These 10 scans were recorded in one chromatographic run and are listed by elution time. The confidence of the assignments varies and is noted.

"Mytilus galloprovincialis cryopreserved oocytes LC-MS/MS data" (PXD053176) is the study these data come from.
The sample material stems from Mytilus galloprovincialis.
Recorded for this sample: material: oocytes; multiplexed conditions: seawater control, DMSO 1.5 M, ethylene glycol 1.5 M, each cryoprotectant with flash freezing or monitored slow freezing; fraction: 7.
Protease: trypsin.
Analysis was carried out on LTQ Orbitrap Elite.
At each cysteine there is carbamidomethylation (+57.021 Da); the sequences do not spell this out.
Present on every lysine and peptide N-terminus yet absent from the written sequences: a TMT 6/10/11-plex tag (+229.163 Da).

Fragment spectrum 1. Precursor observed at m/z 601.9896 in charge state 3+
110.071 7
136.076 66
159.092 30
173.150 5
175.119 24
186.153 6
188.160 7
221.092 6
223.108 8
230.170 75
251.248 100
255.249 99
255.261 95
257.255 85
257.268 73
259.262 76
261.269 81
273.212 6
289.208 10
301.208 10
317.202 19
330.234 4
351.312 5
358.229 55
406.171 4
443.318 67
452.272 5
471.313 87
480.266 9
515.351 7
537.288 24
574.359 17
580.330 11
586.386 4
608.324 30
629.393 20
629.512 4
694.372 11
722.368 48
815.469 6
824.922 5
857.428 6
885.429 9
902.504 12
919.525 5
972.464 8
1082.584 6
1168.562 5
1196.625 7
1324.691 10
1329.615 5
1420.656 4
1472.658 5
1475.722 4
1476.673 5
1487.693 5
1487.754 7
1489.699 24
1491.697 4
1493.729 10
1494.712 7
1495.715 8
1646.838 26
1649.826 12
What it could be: {"SYGANYSWNKR": 0.90}
Monoisotopic mass: 1802.9470 Da; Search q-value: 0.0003; Order taken from the database: W8-K10
Matched peaks: 175.119 = y1+ | 919.525 = y5+ | 1082.584 = y6+ | 1196.625 = y7+ | 1324.691 = y9+ | 1487.754 = y10+ | 317.202 = b1+ | 480.266 = b2+ | 537.288 = b3+ | 608.324 = b4+ | 722.368 = b5+ | 885.429 = b6+ | 972.464 = b7+ | 515.351 = y2-NH3+ | 629.393 = y3-NH3+ | 815.469 = y4-NH3+ | 902.504 = y5-NH3+ | 289.208 = a1+ | 452.272 = a2+ | 580.330 = a4+ | 694.372 = a5+ | 406.171 = int. YGAN | 136.076 = imm(Y) | 159.092 = imm(W) | 230.170 = intact tag

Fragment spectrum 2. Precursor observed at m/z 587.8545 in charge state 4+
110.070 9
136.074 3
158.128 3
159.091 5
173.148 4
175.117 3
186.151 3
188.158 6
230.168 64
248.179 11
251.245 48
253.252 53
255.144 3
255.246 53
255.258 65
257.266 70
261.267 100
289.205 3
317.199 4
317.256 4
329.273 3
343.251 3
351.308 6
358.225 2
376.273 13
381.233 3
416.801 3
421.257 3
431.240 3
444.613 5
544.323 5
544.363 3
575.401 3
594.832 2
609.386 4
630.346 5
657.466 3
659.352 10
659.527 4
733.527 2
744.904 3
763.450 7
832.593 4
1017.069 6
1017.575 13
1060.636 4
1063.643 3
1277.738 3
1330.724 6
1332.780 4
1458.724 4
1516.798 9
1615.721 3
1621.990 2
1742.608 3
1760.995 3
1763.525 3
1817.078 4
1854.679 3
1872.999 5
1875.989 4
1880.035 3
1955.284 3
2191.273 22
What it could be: {"SNLDKDGAAWVKK": 0.90}
Monoisotopic mass: 2347.4035 Da; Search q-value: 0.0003; Order taken from the database: none
Matched peaks: 376.273 = y1+ | 733.527 = y2+ | 832.593 = y3+ | 416.801 = y3++ | 609.386 = y7++ | 1332.780 = y8+ | 317.199 = b1+ | 431.240 = b2+ | 544.323 = b3+ | 659.352 = b4+ | 594.832 = b7++ | 630.346 = b8++ | 1330.724 = b9+ | 1516.798 = b10+ | 289.205 = a1+ | 159.091 = imm(W) | 230.168 = intact tag

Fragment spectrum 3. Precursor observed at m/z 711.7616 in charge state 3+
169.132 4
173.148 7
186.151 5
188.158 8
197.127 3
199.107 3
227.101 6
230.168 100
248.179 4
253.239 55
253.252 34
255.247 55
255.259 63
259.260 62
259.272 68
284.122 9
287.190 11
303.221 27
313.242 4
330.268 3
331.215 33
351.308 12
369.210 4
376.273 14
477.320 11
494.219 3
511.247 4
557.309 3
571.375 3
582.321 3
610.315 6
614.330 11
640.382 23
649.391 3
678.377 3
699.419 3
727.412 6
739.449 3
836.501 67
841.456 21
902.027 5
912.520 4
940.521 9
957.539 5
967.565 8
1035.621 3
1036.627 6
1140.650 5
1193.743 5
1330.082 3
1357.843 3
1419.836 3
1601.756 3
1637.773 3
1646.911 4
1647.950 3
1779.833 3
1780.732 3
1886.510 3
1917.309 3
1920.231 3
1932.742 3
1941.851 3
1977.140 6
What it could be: {"TPEGINVKPVYTK": 0.99}
Monoisotopic mass: 2132.2814 Da; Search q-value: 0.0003; Order taken from the database: P2-E3
Matched peaks: 376.273 = y1+ | 477.320 = y2+ | 640.382 = y3+ | 739.449 = y4+ | 836.501 = y5+ | 902.027 = y12++ | 331.215 = b1+ | 557.309 = b3+ | 614.330 = b4+ | 727.412 = b5+ | 841.456 = b6+ | 940.521 = b7+ | 649.391 = b8++ | 303.221 = a1+ | 699.419 = a5+ | 284.122 = int. PEG | 511.247 = int. PEGIN | 571.375 = int. NVK | 610.315 = int. PEGINV | 230.168 = intact tag

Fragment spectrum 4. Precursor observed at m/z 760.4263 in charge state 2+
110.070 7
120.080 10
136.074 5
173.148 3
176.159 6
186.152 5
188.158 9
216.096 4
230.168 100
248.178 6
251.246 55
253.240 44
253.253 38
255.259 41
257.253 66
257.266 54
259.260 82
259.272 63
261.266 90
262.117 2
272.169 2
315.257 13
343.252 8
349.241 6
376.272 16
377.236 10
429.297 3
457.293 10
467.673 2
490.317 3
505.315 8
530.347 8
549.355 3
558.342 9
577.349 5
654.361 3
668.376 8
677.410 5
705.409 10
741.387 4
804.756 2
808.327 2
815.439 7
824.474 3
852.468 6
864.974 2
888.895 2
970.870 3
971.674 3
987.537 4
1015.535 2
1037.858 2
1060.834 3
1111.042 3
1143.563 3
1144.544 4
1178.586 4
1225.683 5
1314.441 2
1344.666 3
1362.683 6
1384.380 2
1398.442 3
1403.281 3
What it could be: {"INTFFYEK": 0.90}
Monoisotopic mass: 1518.8488 Da; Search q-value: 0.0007; Order taken from the database: none
Matched peaks: 376.272 = y1+ | 505.315 = y2+ | 668.376 = y3+ | 815.439 = y4+ | 343.252 = b1+ | 457.293 = b2+ | 558.342 = b3+ | 705.409 = b4+ | 852.468 = b5+ | 1015.535 = b6+ | 315.257 = a1+ | 429.297 = a2+ | 530.347 = a3+ | 677.410 = a4+ | 824.474 = a5+ | 987.537 = a6+ | 120.080 = imm(F) | 136.074 = imm(Y) | 230.168 = intact tag

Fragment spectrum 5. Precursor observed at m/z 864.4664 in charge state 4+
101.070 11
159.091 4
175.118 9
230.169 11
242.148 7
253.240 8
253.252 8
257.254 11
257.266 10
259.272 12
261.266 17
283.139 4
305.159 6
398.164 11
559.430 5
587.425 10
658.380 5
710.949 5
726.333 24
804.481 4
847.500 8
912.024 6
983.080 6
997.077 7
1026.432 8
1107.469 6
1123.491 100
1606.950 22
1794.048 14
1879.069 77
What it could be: {"KPGRPAILEADSQGILQVPGQDWSMFR": 0.90}
Monoisotopic mass: 3453.8597 Da; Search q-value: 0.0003; Order taken from the database: P2-E9, A10-D11, Q13-G14, I15-V18, G20-D22, W23-F26
Matched peaks: 175.118 = y1+ | 726.333 = y5+ | 1026.432 = y8+ | 1123.491 = y9+ | 587.425 = b1+ | 710.949 = b9++ | 1606.950 = b11+ | 847.500 = b12++ | 1879.069 = b14+ | 305.159 = y2-NH3+ | 559.430 = a1+ | 242.148 = int. LQ | 283.139 = int. PGQ | 398.164 = int. PGQD | 101.070 = imm(Q) | 159.091 = imm(W) | 230.169 = intact tag

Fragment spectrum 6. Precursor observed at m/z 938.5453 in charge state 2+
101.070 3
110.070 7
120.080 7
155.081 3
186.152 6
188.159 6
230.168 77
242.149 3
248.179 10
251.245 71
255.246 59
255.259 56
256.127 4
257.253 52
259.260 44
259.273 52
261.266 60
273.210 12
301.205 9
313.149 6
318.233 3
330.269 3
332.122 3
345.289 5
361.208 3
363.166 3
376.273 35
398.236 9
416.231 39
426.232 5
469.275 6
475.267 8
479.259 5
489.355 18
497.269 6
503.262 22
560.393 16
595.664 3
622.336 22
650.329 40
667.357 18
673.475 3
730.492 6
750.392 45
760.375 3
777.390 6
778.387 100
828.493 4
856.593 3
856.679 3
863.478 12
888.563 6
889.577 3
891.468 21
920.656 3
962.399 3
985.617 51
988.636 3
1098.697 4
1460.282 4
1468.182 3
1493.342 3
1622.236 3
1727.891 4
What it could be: {"ADSFQIPGTGLALK": 0.99}
Monoisotopic mass: 1875.0871 Da; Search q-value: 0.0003; Order taken from the database: G8-T9
Matched peaks: 376.273 = y1+ | 489.355 = y2+ | 560.393 = y3+ | 673.475 = y4+ | 730.492 = y5+ | 888.563 = y7+ | 985.617 = y8+ | 1098.697 = y9+ | 301.205 = b1+ | 416.231 = b2+ | 503.262 = b3+ | 650.329 = b4+ | 778.387 = b5+ | 891.468 = b6+ | 760.375 = b5-H2O+ | 273.210 = a1+ | 475.267 = a3+ | 622.336 = a4+ | 750.392 = a5+ | 863.478 = a6+ | 242.149 = int. GLA | 256.127 = int. PGT | 313.149 = int. PGTG | 363.166 = int. SFQ | 426.232 = int. PGTGL | 497.269 = int. PGTGLA | 101.070 = imm(Q) | 120.080 = imm(F) | 230.168 = intact tag

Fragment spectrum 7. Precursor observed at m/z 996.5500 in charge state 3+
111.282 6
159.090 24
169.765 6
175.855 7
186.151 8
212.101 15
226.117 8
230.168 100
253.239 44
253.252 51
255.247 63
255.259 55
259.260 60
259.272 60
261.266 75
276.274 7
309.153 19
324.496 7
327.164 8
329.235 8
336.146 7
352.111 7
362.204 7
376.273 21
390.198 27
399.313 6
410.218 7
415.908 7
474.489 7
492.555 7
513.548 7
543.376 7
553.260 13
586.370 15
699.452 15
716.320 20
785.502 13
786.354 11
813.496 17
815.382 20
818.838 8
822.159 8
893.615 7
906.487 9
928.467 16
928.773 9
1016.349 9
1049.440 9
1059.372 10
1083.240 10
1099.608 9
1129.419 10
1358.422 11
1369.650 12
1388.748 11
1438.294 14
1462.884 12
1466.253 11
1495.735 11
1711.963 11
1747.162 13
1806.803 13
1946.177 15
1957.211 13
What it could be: {"CYYVLTNVKPDFSEPNLLK": 0.90}
Monoisotopic mass: 2986.6447 Da; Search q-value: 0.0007; Order taken from the database: T6-K9, P10-D11, F12-L18
Matched peaks: 376.273 = y1+ | 1388.748 = y10+ | 390.198 = b1+ | 553.260 = b2+ | 716.320 = b3+ | 815.382 = b4+ | 928.467 = b5+ | 906.487 = b11++ | 699.452 = y4-NH3+ | 362.204 = a1+ | 230.168 = intact tag

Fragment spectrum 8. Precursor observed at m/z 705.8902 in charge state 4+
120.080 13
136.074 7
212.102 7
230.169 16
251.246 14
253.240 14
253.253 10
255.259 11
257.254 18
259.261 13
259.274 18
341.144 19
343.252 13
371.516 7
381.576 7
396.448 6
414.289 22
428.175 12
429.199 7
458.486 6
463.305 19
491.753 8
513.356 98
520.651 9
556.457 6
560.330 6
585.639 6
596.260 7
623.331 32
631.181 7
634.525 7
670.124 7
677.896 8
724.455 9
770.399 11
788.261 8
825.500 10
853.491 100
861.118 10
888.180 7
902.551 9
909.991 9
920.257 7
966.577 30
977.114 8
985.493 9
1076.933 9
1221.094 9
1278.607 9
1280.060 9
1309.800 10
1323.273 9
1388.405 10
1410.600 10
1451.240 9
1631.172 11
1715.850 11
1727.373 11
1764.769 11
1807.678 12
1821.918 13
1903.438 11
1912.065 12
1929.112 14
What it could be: {"LAVPNEIIVVPSSSSLTNFCSK": 0.90}
Monoisotopic mass: 2819.5509 Da; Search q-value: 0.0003; Order taken from the database: P4-N5, I8-L16, T17-N18, S21-K22
Matched peaks: 463.305 = y2+ | 623.331 = y3+ | 770.399 = y4+ | 985.493 = y6+ | 343.252 = b1+ | 414.289 = b2+ | 513.356 = b3+ | 724.455 = b5+ | 853.491 = b6+ | 966.577 = b7+ | 825.500 = a6+ | 212.102 = int. PN | 341.144 = int. PNE | 120.080 = imm(F) | 230.169 = intact tag

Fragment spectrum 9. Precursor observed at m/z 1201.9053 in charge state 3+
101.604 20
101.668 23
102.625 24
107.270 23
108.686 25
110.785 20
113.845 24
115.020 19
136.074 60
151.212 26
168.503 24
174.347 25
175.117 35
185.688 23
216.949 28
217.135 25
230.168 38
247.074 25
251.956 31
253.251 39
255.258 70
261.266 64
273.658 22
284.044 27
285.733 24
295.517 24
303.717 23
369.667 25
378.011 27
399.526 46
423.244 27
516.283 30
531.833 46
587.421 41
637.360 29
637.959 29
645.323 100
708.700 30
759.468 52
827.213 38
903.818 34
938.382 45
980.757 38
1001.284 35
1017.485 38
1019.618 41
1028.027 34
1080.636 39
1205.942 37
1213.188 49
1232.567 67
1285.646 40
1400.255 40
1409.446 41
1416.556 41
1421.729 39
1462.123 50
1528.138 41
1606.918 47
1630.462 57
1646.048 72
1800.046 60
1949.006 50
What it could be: {"KGDLFAFSDYCAYMMLSQSGLDELNNR": 0.90}
Monoisotopic mass: 3602.7250 Da; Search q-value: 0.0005; Order taken from the database: G2-D3, L4-F5, A6-L16, S17-Q18, S19-D22, L24-N26
Matched peaks: 175.117 = y1+ | 516.283 = y4+ | 645.323 = y5+ | 1017.485 = y9+ | 1232.567 = y11+ | 587.421 = b1+ | 759.468 = b3+ | 1019.618 = b5+ | 136.074 = imm(Y) | 230.168 = intact tag

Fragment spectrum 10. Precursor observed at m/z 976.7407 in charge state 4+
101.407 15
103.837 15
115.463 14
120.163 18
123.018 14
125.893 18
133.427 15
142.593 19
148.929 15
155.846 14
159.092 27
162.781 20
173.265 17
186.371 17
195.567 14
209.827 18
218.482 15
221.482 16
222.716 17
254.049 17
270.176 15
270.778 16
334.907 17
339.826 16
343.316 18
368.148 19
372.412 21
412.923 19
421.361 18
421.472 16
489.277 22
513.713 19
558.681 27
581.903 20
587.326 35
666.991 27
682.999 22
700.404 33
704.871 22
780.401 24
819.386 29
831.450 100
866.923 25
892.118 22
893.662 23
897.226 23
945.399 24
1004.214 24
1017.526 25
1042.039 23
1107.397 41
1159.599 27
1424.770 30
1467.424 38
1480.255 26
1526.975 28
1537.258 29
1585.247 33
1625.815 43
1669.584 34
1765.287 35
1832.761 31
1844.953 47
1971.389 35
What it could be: {"LEDLMWAALTDSHTGLPMAITAENLAEQYNISR": 0.60}
Matched peaks: 489.277 = y4+ | 780.401 = y6+ | 1537.258 = y28++ | 587.326 = b3+ | 700.404 = b4+ | 831.450 = b5+ | 1017.526 = b6+ | 1159.599 = b8+ | 159.092 = imm(W)